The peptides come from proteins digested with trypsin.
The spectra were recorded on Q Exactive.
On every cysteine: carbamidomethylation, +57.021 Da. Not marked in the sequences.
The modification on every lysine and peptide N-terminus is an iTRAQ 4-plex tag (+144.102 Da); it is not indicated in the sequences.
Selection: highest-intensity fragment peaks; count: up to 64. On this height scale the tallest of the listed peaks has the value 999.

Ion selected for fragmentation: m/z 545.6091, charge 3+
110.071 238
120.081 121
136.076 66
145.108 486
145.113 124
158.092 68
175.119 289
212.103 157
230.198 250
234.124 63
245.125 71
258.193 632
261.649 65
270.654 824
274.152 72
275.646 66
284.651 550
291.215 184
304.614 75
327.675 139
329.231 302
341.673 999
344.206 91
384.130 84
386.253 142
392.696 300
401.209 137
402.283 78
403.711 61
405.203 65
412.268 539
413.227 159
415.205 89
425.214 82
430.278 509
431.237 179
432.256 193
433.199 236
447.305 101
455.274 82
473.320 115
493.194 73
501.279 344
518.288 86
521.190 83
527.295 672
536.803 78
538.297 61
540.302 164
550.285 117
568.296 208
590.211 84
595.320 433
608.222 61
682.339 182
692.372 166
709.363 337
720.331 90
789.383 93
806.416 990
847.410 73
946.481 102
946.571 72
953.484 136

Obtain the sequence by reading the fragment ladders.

Given a precursor m/z of 545.6091 and a charge of 3+, the neutral mass equals 1633.805 Da.

y ladder as read from the C-terminus, with water plus a proton (19.018) as the base:
y1 175.119: +156.101 = R
y(n) 432.256: +257.137 = a gap, perhaps R + T
y(n) 595.320: +163.064 = Y
y(n) 709.363: +114.043 = N
y(n) 806.416: +97.053 = P
y(n) 953.484: +147.068 = F
Remaining mass between the last y ion and MH+: 681.33 = a gap, left open

b series from the N-terminal end, starting value H+ (1.007):
b2 344.206: +343.199 = a gap, perhaps A + Q, after taking off the terminal +144.10
b3 431.237: +87.031 = S
b4 568.296: +137.059 = H
b5 682.339: +114.043 = N

Putting the steps together: <gap 343.199>SHNFPNY<gap 257.137>R. This is not a full sequence.

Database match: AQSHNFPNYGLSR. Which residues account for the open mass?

The gap of 343.199 is (+144.10)-AQ, calculated 343.198.
The gap of 257.137 is GLS, calculated 257.138.
Peptide mass: 1633.808 Da (calculated).

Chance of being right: 99%
Annotation: 175.119 = y1+ | 432.256 = y4+ | 595.320 = y5+ | 709.363 = y6+ | 806.416 = y7+ | 403.711 = y7++ | 953.484 = y8+ | 344.206 = b2+ | 431.237 = b3+ | 568.296 = b4+ | 284.651 = b4++ | 682.339 = b5+ | 341.673 = b5++ | 415.205 = b6++ | 158.092 = y1-NH3+ | 245.125 = y2-NH3+ | 789.383 = y7-NH3+ | 413.227 = b3-H2O+ | 550.285 = b4-H2O+ | 275.646 = b4-H2O++ | 540.302 = a4+ | 212.103 = int. PN | 110.071 = imm H | 120.081 = imm F | 136.076 = imm Y | 145.108 = intact tag